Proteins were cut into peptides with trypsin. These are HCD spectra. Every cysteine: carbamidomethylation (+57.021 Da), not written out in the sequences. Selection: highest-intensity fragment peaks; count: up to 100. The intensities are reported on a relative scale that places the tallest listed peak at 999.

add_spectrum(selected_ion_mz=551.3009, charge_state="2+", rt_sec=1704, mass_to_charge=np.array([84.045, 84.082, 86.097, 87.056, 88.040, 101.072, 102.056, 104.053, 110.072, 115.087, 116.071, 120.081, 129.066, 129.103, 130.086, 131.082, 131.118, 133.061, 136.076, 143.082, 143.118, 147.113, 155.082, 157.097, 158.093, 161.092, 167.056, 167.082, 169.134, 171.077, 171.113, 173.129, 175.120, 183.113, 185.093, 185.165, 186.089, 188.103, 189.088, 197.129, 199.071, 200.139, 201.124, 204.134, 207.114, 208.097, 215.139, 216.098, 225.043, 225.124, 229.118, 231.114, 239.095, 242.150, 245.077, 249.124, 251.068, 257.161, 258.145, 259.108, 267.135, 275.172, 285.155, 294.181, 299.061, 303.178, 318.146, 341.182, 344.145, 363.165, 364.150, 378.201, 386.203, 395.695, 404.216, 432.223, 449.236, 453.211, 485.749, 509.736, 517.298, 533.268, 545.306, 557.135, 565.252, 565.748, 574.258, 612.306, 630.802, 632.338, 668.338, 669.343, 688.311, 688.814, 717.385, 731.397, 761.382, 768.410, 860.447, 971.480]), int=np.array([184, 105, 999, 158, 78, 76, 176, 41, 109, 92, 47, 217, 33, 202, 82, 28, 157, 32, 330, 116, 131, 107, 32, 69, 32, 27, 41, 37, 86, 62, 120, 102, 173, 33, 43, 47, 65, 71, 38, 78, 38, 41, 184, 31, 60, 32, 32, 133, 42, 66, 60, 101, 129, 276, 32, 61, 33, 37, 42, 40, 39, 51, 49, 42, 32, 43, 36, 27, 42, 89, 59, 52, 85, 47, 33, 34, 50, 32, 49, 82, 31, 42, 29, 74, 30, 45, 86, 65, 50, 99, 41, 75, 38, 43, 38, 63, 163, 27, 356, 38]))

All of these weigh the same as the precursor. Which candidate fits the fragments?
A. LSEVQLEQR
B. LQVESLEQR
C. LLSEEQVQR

Best fit: B
In terms of matched b and y ions, the counts are 5 for A, 8 for B and 2 for C.

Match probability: 99%
Peak annotations:
m/z 84.045: Imm-E-H2O
m/z 86.097: Imm-L/I
m/z 101.072: Imm-Q
m/z 102.056: Imm-E
m/z 158.093: y1-NH3+
m/z 175.120: y1+
m/z 225.124: b2-NH3+
m/z 242.150: b2+
m/z 303.178: y2+
m/z 432.223: y3+
m/z 485.749: y8-H2O++
m/z 545.306: y4+
m/z 632.338: y5+
m/z 761.382: y6+
m/z 860.447: y7+
m/z 971.480: y8-NH3+